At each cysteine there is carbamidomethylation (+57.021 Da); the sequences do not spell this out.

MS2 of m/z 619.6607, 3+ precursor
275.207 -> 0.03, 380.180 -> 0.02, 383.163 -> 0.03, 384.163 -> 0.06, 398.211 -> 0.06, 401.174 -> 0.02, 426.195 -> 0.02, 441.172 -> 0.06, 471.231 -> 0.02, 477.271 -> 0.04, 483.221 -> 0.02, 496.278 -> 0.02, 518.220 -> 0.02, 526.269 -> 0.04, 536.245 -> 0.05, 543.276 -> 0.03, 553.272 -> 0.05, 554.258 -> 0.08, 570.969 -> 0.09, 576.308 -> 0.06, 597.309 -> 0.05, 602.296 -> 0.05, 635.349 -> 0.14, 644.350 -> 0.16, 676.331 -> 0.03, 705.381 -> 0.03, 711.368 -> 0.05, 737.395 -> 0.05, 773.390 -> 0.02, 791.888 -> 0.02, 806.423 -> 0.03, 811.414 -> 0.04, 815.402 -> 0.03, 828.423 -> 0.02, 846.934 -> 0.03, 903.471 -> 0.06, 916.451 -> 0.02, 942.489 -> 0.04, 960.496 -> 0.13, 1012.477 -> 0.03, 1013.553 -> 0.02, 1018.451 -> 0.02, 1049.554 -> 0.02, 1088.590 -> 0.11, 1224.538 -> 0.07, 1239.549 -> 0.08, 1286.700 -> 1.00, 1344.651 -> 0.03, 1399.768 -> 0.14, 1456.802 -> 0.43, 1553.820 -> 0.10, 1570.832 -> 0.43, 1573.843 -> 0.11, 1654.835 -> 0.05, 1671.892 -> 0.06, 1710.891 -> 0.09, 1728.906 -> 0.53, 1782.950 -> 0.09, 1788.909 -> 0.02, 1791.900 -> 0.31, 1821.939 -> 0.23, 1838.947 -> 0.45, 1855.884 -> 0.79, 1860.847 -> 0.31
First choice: GAGTNGLPTKGPTEVSDKK
Confidence: 0.99
Calculated mass: 1855.9640 Da
Share of listed intensity explained: 52%
Cleavages seen: 14 of 18
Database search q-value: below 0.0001
Source protein: UPF0729 protein C18orf32 homolog (Q91WE4)
Protein's organism: Mus musculus
Order taken from the database: G1-A2, P8-T9, E14-V15, S16-D17
Assigned peaks: 275.207 is y(2), 477.271 is y(4), 705.381 is y(6), 806.423 is y(7), 903.471 is y(8), 960.496 is y(9), 1088.590 is y(10), 1286.700 is y(12), 1399.768 is y(13), 1456.802 is y(14), 1570.832 is y(15), 1671.892 is y(16), 1728.906 is y(17), 401.174 is b(5), 791.888 is b(17)(2+), 1710.891 is b(18), 942.489 is y(9)-H2O, 635.349 is y(12)-NH3(2+), 1553.820 is y(15)-NH3, 1654.835 is y(16)-NH3, 1782.950 is y(18)-NH3, 383.163 is b(5)-H2O, 441.172 is b(6)-NH3, 553.272 is b(7)-H2O, 554.258 is b(7)-NH3, 846.934 is b(18)-H2O(2+)

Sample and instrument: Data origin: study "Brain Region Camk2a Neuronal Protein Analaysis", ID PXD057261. The material is from Mus musculus. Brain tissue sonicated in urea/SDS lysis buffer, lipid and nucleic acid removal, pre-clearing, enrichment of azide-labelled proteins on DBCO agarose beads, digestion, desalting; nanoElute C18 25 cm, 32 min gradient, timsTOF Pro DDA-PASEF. Sample details: extract: BONCAT-labelled protein enrichment (DBCO beads). Proteolysis was carried out with trypsin. Instrument used: timsTOF Pro.